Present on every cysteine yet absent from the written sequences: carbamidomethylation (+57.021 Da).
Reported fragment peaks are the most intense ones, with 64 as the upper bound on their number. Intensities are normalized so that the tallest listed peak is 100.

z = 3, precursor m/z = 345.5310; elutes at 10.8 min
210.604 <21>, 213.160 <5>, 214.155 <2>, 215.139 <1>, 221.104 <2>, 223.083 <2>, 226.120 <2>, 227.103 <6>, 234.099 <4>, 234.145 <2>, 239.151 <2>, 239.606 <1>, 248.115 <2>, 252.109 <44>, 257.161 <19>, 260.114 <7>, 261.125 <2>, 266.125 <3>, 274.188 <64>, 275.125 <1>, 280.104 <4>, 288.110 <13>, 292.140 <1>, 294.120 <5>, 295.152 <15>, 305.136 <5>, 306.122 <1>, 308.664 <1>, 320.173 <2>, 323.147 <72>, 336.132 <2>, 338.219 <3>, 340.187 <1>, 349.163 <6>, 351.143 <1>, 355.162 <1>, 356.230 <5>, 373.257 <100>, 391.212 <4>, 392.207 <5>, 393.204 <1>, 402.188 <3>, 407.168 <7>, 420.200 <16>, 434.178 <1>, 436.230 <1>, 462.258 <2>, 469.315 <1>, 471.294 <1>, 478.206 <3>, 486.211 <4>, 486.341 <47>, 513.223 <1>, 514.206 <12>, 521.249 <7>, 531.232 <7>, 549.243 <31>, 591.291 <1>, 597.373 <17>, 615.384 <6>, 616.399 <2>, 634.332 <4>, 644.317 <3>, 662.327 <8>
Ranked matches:
1. GHGAPELVVR 98%
Cleavages seen: 6 of 9; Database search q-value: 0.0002; Organism: Galleria mellonella; Observed mass: 1033.571 Da
Labelled peaks: 210.604 is b5++, 213.160 is int. LV, 226.120 is int. GAP, 227.103 is int. PE, 234.099 is b3-H2O, 252.109 is b3, 257.161 is y2-NH3, 266.125 is int. HGA, 274.188 is y2, 275.125 is b6++, 295.152 is a4, 305.136 is b4-H2O, 323.147 is b4, 340.187 is int. PEL, 355.162 is int. GAPE, 356.230 is y3-NH3, 373.257 is y3, 392.207 is a5, 402.188 is b5-H2O, 420.200 is b5, 469.315 is y4-NH3, 486.341 is y4, 521.249 is a6, 531.232 is b6-H2O, 549.243 is b6, 597.373 is y5-H2O, 615.384 is y5, 634.332 is a7, 644.317 is b7-H2O, 662.327 is b7

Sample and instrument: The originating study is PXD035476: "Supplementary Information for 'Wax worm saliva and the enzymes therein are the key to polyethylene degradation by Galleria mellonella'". The sample analysed here came from Galleria mellonella. Conditions of this sample: material: saliva; time: larva; medium: beeswax. The proteins were cleaved with trypsin. The data come from Q Exactive HF.